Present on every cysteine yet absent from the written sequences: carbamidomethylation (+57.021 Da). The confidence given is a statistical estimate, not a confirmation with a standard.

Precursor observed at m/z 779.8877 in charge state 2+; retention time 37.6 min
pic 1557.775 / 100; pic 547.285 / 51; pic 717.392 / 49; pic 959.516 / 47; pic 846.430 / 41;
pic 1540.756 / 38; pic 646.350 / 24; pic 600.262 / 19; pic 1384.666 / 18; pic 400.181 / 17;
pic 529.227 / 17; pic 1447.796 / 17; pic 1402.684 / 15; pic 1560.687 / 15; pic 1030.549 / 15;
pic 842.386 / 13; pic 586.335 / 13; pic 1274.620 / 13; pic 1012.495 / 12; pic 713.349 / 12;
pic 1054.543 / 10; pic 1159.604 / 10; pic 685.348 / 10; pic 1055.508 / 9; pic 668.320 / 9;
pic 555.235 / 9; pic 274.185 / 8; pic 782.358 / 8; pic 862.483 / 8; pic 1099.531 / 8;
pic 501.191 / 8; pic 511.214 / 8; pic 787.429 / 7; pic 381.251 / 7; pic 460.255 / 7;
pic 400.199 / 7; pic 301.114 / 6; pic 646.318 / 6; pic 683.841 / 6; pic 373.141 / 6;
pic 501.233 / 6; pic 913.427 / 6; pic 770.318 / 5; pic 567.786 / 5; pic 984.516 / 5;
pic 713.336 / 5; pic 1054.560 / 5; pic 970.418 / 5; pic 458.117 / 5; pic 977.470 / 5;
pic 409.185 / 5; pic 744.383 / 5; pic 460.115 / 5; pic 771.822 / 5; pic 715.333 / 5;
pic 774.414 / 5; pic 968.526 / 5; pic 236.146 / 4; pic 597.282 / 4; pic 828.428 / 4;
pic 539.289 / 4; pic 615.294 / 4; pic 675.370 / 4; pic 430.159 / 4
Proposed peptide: VGQDEALEAVSDAVR
Confidence: 99%
Mods: none
Formula: C64H107N19O26
Backbone bonds with an ion: 12 of 14
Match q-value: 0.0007
Species: Caulobacter vibrioides
Precursor neutral mass: 1557.761 Da
Fragment annotation: {"y5": 547.285, "y7": 717.392, "y9": 959.516, "y8": 846.430, "y6": 646.350, "b6": 600.262, "b14": 1384.666, "b4": 400.181, "b5": 529.227, "y13": 1402.684, "y10": 1030.549, "b8": 842.386, "y12": 1274.620, "b10": 1012.495, "b7": 713.349, "y11": 1159.604, "a7": 685.348, "y2": 274.185, "b11": 1099.531, "b5-H2O": 511.214, "y4": 460.255, "GQD internal": 301.114, "a5": 501.233, "b9": 913.427, "y8-H2O": 828.428, "GQDE internal": 430.159}

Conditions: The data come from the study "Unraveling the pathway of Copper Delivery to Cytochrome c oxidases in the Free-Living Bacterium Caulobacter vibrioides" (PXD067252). Organism(s): Caulobacter vibrioides NA1000. enzyme=trypsin. Analysis was carried out on timsTOF Pro.